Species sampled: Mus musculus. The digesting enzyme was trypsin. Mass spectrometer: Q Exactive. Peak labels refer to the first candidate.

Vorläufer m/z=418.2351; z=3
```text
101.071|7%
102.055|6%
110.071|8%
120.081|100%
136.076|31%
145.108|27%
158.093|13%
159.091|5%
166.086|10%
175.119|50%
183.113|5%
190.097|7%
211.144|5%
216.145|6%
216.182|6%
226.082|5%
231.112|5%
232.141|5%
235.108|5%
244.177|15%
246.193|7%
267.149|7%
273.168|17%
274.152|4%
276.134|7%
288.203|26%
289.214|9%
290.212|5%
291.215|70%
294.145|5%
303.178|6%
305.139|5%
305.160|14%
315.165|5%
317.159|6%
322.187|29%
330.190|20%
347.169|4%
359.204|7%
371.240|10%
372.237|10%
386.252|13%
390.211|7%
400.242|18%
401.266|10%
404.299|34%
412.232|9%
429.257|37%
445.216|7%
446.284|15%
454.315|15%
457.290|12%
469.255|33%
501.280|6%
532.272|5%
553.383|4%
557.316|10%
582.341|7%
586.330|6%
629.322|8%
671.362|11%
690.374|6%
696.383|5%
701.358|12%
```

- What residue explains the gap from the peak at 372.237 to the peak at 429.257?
  Here the gap is 57.020, a match for glycine (G) with its residue mass of 57.021.

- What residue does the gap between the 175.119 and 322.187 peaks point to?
  Gap 147.068: phenylalanine (F), residue mass 147.068.

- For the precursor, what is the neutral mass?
  It comes to 1251.683 Da, via (m/z − 1.00728) × 3.

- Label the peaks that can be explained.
  101.071 = imm(Q), 120.081 = imm(F), 145.108 = cleaved tag, 158.093 = y1-NH3, 175.119 = y1, 216.182 = a1, 244.177 = b1, 305.160 = y2-NH3, 322.187 = y2, 372.237 = b2, 401.266 = a3, 412.232 = p-H2O 3+, 429.257 = b3, 469.255 = y3, 557.316 = b4, 582.341 = y4, 671.362 = b5, 696.383 = y5

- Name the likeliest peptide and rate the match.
  * (+144.10)-VQGQNLFFR, 99%

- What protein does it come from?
  Putative protein-lysine deacylase ABHD14B (Abhd14b, Q8VCR7), residues 13 to 21.

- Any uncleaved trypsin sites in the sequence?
  No site was missed.

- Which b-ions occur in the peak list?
  b1, b2, b3, b4 and b5.

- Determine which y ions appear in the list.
  y1, y2, y3, y4 and y5.